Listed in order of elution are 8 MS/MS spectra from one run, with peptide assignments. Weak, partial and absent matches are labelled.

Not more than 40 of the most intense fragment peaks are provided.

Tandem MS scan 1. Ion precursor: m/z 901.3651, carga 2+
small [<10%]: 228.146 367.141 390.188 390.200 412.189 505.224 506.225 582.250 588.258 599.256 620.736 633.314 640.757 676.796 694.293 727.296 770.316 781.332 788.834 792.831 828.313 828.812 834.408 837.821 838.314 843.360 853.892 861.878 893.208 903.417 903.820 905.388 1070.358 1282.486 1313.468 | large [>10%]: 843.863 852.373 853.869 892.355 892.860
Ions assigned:
390.20  y4
505.22  y5
633.31  y6
228.15  b2
828.31  b15++
412.19  b4-H3PO4
727.30  b7-H3PO4
852.37  precursor-H3PO4++
892.36  precursor-H2O++
892.86  precursor-NH3++
828.81  b15++ isotope
Top candidate: RADS(+79.97)GEEENTKN(+0.98)GGEK (likely)

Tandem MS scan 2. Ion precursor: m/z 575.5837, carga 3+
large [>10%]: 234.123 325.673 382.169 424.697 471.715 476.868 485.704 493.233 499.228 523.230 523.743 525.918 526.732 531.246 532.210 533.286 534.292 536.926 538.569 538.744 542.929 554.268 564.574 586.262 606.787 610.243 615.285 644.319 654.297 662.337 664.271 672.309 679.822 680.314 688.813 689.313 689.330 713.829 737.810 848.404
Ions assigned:
533.29  y4
662.34  y5
848.40  y7
424.70  y7++
664.27  y11++
737.81  y12++
532.21  b9++
644.32  y5-H2O
523.74  y9-NH3++
615.29  y11-H3PO4++
688.81  y12-H3PO4++
542.93  precursor-H3PO4+++
Top candidate: LHFPS(+79.97)SQGEEEKEK (toss-up); LHFPSS(+79.97)QGEEEKEK (long shot)
The site of the modification is ambiguous.

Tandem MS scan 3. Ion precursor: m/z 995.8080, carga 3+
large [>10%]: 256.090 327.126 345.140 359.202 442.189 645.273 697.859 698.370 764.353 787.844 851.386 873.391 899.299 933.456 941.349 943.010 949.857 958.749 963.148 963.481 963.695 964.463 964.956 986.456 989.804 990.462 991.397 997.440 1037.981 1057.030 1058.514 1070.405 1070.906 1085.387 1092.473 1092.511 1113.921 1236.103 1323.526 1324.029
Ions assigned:
986.46  y9
697.86  y13++
964.46  y18++
1057.03  y20++
645.27  b6
873.39  b8
1058.51  b10
787.84  b15-NH3++
963.15  precursor-H3PO4+++
989.80  precursor-H2O+++
963.48  precursor-H3PO4+++ isotope
Top candidate: STAQQELDGKPAS(+79.97)PTPVIVASHTANKEE (long shot); STAQQELDGKPASPT(+79.97)PVIVASHTANKEE (long shot)
The site of the modification is ambiguous.

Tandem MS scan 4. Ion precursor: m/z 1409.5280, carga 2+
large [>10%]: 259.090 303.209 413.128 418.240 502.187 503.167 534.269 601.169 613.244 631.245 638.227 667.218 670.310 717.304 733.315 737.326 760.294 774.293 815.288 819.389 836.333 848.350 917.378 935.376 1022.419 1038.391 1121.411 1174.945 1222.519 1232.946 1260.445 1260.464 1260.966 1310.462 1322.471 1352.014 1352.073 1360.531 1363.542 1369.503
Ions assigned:
303.21  y2
418.24  y3
815.29  y6
1322.47  y11
631.25  b6
760.29  b7
1038.39  b9
717.30  y6-H3PO4
848.35  y7-H3PO4
935.38  y8-H3PO4
1022.42  y9-H3PO4
774.29  y13-NH3++
1260.46  y22-H3PO4++
613.24  b6-H2O
1121.41  b10-H2O
1360.53  precursor-H3PO4++
259.09  EE internal
502.19  DDDR internal
1260.97  y22-H3PO4++ isotope
Top candidate: SIGDEEEYDTDEIDSSSMS(+79.97)DDDRK (very likely)
Intensity explained: 58%; Bonds covered: 7 of 23

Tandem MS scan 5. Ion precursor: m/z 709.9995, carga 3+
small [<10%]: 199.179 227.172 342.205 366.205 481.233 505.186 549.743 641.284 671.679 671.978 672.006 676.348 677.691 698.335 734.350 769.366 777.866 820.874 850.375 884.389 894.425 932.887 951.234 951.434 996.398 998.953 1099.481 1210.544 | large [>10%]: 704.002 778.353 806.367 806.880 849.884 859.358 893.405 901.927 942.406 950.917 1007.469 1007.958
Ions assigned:
859.36  y8
996.40  y9
1210.54  y11
734.35  y14++
777.87  y15++
806.37  y16++
849.88  y17++
893.41  y18++
950.92  y19++
1007.47  y20++
671.98  y20+++
227.17  b2
342.21  b3
884.39  y18-H2O++
901.93  y19-H3PO4++
942.41  y19-NH3++
998.95  y20-NH3++
199.18  a2
704.00  precursor-NH3+++
Top candidate: LIDSSGSASVLTHSSS(+79.97)GNSLK at M+1 (long shot); LIDSSGSASVLTHSSSGNS(+79.97)LK at M+1 (long shot); LIDSSGSASVLTHSS(+79.97)SGNSLK at M+1 (long shot); LIDSSGSASVLTHS(+79.97)SSGNSLK at M+1 (long shot)
The site of the modification is ambiguous.

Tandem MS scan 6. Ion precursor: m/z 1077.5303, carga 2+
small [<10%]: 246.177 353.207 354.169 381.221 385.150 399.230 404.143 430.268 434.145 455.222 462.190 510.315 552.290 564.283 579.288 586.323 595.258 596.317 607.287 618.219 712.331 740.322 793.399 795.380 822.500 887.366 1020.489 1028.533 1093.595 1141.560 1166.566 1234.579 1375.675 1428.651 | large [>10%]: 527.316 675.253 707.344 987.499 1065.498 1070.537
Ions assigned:
246.18  y2
430.27  y4
527.32  y5
822.50  y8
579.29  b5
707.34  b6
1020.49  y18-NH3++
1234.58  b11-H3PO4
1028.53  precursor-H3PO4++
Top candidate: PQQPQQEEVTS(+79.97)PVVPPSVK (likely); PQQPQQEEVT(+79.97)SPVVPPSVK (long shot)
The site of the modification is ambiguous.

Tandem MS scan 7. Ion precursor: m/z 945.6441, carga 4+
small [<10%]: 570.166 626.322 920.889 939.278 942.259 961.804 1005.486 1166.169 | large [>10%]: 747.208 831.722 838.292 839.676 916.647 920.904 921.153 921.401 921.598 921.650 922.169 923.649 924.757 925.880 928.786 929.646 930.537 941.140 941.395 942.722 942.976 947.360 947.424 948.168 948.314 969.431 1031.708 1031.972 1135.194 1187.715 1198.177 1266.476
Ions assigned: none made
Top candidate: no peptide assigned

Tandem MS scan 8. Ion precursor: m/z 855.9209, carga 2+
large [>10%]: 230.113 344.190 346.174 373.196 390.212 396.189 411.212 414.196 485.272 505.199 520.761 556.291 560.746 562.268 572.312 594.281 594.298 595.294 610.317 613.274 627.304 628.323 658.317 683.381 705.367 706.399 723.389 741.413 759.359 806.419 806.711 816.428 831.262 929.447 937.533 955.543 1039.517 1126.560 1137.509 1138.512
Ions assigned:
230.11  y2
414.20  y4
658.32  y6
759.36  y7
396.19  y4-H2O
628.32  b7-H3PO4
741.41  b8-H3PO4
955.54  b10-H3PO4
346.17  TPF internal
Top candidate: SASLSS(+79.97)LLITPFPSPN (toss-up); SASLS(+79.97)SLLITPFPSPN (long shot); S(+79.97)ASLSSLLITPFPSPN (long shot); SAS(+79.97)LSSLLITPFPSPN (long shot)
The site of the modification is ambiguous.

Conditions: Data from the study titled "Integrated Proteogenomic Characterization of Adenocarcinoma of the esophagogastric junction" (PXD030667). Sample source (organism): Homo sapiens. Digest: trypsin. Data were collected on autoflex.